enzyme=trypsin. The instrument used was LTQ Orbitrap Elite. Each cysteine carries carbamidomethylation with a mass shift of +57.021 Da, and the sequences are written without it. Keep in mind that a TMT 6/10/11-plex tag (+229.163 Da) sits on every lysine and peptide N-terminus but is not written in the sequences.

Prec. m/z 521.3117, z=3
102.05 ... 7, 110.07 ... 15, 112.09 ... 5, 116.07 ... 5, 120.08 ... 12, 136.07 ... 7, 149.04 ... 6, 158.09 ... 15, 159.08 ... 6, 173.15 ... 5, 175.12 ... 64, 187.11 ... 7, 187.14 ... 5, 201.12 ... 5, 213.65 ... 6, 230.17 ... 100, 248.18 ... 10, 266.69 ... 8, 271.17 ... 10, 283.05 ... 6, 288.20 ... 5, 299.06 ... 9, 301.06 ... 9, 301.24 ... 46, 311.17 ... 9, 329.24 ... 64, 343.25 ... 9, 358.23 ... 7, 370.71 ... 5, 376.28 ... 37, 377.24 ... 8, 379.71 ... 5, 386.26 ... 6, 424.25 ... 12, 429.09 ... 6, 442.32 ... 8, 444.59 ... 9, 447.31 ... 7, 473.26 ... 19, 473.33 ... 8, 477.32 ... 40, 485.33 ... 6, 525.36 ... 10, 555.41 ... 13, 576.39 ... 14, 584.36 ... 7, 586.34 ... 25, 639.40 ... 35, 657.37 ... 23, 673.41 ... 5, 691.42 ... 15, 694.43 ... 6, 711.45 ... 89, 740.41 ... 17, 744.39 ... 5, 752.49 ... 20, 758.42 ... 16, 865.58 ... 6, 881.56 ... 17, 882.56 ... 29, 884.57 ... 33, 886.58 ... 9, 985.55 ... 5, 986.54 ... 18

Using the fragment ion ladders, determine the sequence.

Precursor m/z = 521.3117, charge = 3+, neutral mass = 1560.913 Da.

In the y series, reading runs from the C-terminus and begins at water plus a proton (19.018):
y1 376.28: +357.26 = K(+229.16)
y2 477.32: +101.04 = T
y3 576.39: +99.07 = V
y4 691.42: +115.03 = D
Remaining mass between the last y ion and MH+: 870.50 = a gap, not read here

b series, read from the N-terminus, beginning at a proton (1.007):
b1 358.23: +357.22 = Q with the terminal +229.16
b2 473.26: +115.03 = D
b3 586.34: +113.08 = L/I
b4 657.37: +71.03 = A
b5 758.42: +101.05 = T
b7 986.54: +228.12 = a mass that would fit D + L/I, or E + V
From the last b ion to the whole peptide (MH+ - H2O): 557.37 = a gap, not read here

Between the cleavages of b 758.42 and y 691.42, by the precursor mass: 113.09 = L/I

The peptide that matches is QDLATLDVTK, with a calculated mass of 1560.913 Da. Note that the steps do not separate L from I.

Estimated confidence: confident
Fragment annotation: 376.28 = y(1), 477.32 = y(2), 576.39 = y(3), 691.42 = y(4), 358.23 = b(1), 473.26 = b(2), 586.34 = b(3), 657.37 = b(4), 758.42 = b(5), 986.54 = b(7), 673.41 = y(4)-H2O, 740.41 = b(5)-H2O, 230.17 = whole tag